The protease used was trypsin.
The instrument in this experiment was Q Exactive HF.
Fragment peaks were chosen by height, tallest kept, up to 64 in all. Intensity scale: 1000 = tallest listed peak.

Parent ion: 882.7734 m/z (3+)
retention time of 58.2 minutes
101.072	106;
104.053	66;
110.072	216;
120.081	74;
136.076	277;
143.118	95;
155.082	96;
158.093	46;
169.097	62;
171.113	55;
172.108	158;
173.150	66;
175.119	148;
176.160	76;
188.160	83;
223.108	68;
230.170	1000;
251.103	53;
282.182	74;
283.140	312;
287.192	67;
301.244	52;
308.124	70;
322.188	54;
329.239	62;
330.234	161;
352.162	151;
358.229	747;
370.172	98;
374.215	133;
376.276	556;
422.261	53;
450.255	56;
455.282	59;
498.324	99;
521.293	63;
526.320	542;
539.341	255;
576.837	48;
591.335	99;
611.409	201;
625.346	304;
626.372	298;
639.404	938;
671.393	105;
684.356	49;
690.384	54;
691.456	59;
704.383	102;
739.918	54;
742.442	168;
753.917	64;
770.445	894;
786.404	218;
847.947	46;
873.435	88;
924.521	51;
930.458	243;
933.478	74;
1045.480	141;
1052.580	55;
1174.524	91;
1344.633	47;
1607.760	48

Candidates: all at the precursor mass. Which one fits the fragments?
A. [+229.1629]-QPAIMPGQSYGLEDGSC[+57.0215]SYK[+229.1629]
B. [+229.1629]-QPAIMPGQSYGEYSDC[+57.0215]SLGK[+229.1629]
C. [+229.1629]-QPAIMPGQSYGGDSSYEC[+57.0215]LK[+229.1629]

[+229.1629]-QPAIMPGQSYGLEDGSC[+57.0215]SYK[+229.1629], labeled A. The b and y ions that match come to 16 for A, 9 for B and 9 for C.

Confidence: 99%
Peaks accounted for: 376.276 is y1 | 539.341 is y2 | 626.372 is y3 | 786.404 is y4 | 873.435 is y5 | 930.458 is y6 | 1045.480 is y7 | 1174.524 is y8 | 1344.633 is y10 | 358.229 is b1 | 455.282 is b2 | 526.320 is b3 | 639.404 is b4 | 770.445 is b5 | 924.521 is b7 | 1052.580 is b8 | 330.234 is a1 | 498.324 is a3 | 611.409 is a4 | 143.118 is internal-GL-CO | 155.082 is internal-PG | 169.097 is internal-PA | 171.113 is internal-GL | 223.108 is internal-SY-CO | 251.103 is internal-SY | 282.182 is internal-PAI | 283.140 is internal-PGQ | 308.124 is internal-SYG | 370.172 is internal-PGQS | 101.072 is imm Q | 104.053 is imm M | 136.076 is imm Y | 230.170 is whole tag